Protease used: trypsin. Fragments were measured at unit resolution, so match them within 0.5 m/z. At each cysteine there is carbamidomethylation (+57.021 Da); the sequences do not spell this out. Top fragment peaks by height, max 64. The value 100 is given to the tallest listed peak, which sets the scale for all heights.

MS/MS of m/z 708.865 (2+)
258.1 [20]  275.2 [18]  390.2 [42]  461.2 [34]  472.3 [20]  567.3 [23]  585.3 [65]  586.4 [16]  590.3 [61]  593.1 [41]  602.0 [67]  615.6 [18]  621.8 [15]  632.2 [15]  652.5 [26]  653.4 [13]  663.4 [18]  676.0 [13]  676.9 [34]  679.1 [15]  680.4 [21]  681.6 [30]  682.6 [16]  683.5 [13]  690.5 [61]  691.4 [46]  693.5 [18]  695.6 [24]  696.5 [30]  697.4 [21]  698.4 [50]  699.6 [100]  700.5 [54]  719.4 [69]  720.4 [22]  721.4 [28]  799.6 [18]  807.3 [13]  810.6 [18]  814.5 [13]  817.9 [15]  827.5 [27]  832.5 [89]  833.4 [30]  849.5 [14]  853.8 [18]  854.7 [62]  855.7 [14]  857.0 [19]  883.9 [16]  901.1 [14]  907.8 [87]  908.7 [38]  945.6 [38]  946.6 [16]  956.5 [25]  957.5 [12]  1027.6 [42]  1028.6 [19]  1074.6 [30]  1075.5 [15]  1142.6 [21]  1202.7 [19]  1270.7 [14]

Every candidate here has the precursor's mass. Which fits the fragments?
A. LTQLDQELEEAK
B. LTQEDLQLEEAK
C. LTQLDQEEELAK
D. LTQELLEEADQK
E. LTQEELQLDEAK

D: LTQELLEEADQK. Match counts for b and y ions: 6 for A, 8 for B, 7 for C, 19 for D and 7 for E.

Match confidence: 0.99
Peak assignments: 275.2 [y2] | 390.2 [y3] | 461.2 [y4] | 472.3 [b4] | 585.3 [b5] | 586.4 [b5 isotope] | 590.3 [y5] | 602.0 [y10(2+)] | 652.5 [y11(2+)] | 680.4 [b6-18] | 698.4 [b6] | 699.6 [precursor-18(2+)] | 719.4 [y6] | 720.4 [y6 isotope] | 810.6 [b7-17] | 814.5 [y7-18] | 827.5 [b7] | 832.5 [y7] | 833.4 [y7 isotope] | 945.6 [y8] | 946.6 [y8 isotope] | 956.5 [b8] | 957.5 [b8 isotope] | 1027.6 [b9] | 1028.6 [b9 isotope] | 1074.6 [y9] | 1075.5 [y9 isotope] | 1142.6 [b10] | 1202.7 [y10] | 1270.7 [b11]